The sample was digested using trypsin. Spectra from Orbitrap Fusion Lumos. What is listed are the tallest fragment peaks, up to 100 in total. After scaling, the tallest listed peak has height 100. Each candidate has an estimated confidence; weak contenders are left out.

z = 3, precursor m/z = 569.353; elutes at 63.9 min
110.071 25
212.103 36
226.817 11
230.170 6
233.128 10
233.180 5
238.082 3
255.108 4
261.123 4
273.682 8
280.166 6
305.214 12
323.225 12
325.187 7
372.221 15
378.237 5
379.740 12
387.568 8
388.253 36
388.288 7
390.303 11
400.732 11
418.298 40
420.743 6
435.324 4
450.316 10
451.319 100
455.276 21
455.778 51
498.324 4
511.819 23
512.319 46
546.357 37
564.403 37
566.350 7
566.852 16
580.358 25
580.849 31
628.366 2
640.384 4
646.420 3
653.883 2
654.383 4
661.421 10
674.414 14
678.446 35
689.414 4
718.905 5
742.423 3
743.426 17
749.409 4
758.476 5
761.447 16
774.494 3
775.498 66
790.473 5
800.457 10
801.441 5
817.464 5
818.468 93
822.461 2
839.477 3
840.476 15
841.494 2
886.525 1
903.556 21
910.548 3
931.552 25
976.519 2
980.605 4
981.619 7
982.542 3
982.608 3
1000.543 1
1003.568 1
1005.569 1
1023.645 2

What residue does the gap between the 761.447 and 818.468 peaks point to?
Measured gap 57.021 versus residue mass 57.021: a match to glycine (G).

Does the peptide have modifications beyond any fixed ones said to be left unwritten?
Yes (a TMTpro tag on the N-terminus and a TMTpro tag on K10).

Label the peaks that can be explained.
| m/z | ion |
|---|---|
| 451.319 | y1+ +K[TMTpro] |
| 564.403 | y2+ +I |
| 678.446 | y3+ +N |
| 775.498 | y4+ +P |
| 388.253 | y4++ |
| 580.849 | y8++ |
| 387.568 | y8+++ |
| 418.298 | b1+ +[TMTpro]-I |
| 546.357 | b2+ +Q |
| 674.414 | b3+ +Q |
| 761.447 | b4+ +S |
| 818.468 | b5+ +G |
| 931.552 | b6+ +I |
| 661.421 | y3-NH3+ |
| 758.476 | y4-NH3+ |
| 379.740 | y4-NH3++ |
| 800.457 | b5-H2O+ |
| 801.441 | b5-NH3+ |
| 390.303 | a1+ |
| 646.420 | a3+ |
| 790.473 | a5+ |
| 903.556 | a6+ |
| 212.103 | internal-PN |
| 325.187 | internal-IPN |
| 305.214 | tag ion |

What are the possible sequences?
[TMTpro]-IQQSGIPNIK[TMTpro] 99%